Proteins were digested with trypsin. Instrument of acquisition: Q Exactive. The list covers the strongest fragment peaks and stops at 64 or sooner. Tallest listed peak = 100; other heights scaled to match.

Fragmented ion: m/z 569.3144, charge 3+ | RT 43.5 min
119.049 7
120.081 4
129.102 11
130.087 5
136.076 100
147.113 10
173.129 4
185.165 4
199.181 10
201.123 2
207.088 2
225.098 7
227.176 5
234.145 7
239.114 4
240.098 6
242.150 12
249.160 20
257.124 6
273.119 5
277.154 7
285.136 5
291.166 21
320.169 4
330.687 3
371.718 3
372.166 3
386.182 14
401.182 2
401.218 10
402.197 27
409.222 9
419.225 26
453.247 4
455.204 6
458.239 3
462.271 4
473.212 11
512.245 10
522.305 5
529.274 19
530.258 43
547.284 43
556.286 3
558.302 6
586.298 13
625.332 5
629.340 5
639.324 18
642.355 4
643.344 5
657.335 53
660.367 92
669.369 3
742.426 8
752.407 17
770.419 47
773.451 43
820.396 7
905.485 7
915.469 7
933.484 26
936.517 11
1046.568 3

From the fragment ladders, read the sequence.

Precursor m/z = 569.3144, charge = 3+, neutral mass = 1704.921 Da.

y series, C-terminal end first, starting from the mass of water plus a proton (19.018):
y1 147.113: +128.095 = K
y2 234.145: +87.032 = S
y3 291.166: +57.021 = G
y4 419.225: +128.059 = Q
y5 547.284: +128.059 = Q
y6 660.367: +113.083 = L/I
y7 773.451: +113.084 = L/I
y8 936.517: +163.066 = Y
The whole peptide (MH+) lies 769.41 above the last y ion, matching an unread stretch

The b ions, taken from the N-terminus, build up from a proton (1.007):
b ion 386.182: +385.175 = an unread stretch
b ion 473.212: +87.030 = S
b ion 586.298: +113.086 = L/I
b ion 657.335: +71.037 = A
b ion 770.419: +113.084 = L/I
b ion 933.484: +163.065 = Y
b ion 1046.568: +113.084 = L/I

Together the steps give (385.175 Da)SLALYLLQQGSK, with each open stretch written as its mass. Mass does not tell L from I, so L stands for either.

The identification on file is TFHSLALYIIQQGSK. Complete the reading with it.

- TFH: calculated 385.175, observed 385.175
Whole peptide: calculated 1704.920 Da, measured 1704.921.

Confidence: 99%
Fragment assignments: y1 = 147.113; y2 = 234.145; y3 = 291.166; y4 = 419.225; y5 = 547.284; y6 = 660.367; y6++ = 330.687; y7 = 773.451; y8 = 936.517; b3 = 386.182; b4 = 473.212; b5 = 586.298; b6 = 657.335; b7 = 770.419; b8 = 933.484; b9 = 1046.568; y1-H2O = 129.102; y1-NH3 = 130.087; y4-H2O = 401.218; y4-NH3 = 402.197; y5-H2O = 529.274; y5-NH3 = 530.258; y6-H2O = 642.355; y6-NH3 = 643.344; b4-H2O = 455.204; b6-H2O = 639.324; b6-H2O++ = 320.169; b7-H2O = 752.407; b8-H2O = 915.469; b8-H2O++ = 458.239; a5 = 558.302; a6 = 629.340; a7 = 742.426; a8 = 905.485; internal SL-CO = 173.129; internal II-CO = 199.181; internal SL = 201.123; internal HS-H2O = 207.088; internal HS = 225.098; internal II = 227.176; internal IQ = 242.150; internal LY-CO = 249.160; internal QQ = 257.124; internal QGS = 273.119; internal LY = 277.154; internal FH = 285.136; internal FHS = 372.166; internal HSLA = 409.222; imm F = 120.081; imm Y = 136.076